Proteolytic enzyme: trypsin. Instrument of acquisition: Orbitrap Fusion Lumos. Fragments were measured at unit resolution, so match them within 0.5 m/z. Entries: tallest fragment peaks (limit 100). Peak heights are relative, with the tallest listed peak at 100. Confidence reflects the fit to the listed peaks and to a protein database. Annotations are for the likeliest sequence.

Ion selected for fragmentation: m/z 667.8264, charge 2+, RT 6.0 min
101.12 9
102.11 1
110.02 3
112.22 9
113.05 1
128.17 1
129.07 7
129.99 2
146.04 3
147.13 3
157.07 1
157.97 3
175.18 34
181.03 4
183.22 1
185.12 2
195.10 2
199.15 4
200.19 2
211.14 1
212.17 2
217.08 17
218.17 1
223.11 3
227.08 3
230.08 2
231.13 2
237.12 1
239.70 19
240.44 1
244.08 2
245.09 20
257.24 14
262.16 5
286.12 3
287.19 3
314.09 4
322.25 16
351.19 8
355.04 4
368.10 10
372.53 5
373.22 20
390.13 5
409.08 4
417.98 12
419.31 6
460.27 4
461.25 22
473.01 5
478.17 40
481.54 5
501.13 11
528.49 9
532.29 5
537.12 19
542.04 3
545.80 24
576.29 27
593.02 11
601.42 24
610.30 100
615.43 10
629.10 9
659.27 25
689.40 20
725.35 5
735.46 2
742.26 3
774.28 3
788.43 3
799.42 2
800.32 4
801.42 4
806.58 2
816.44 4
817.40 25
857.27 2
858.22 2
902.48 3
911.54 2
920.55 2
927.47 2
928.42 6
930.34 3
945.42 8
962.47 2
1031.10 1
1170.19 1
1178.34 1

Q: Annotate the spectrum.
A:
175.18	y1
478.17	y3
593.02	y4
417.98	y6^2
545.80	y8^2
610.30	y9^2
245.09	b2
373.22	b3
501.13	b4
629.10	b5
742.26	b6
857.27	b7
157.97	y1-NH3
314.09	y2-NH3
460.27	y3-H2O
461.25	y3-NH3
576.29	y4-NH3
689.40	y5-NH3
816.44	y6-H2O
817.40	y6-NH3
945.42	y7-NH3
601.42	y9-H2O^2
227.08	b2-H2O
355.04	b3-H2O
725.35	b6-NH3
217.08	a2

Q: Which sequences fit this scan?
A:
* DEQQQLDFRR: 99%

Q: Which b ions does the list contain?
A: b2, b3, b4, b5, b6 and b7.

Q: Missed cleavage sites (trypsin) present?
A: Count: 1. Location: after R9.

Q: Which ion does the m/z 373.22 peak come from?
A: Identity of m/z 373.22: b3 - the first 3 residues (DEQ), charge 1+.

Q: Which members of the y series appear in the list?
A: y1, y3, y4, y6, y8 and y9.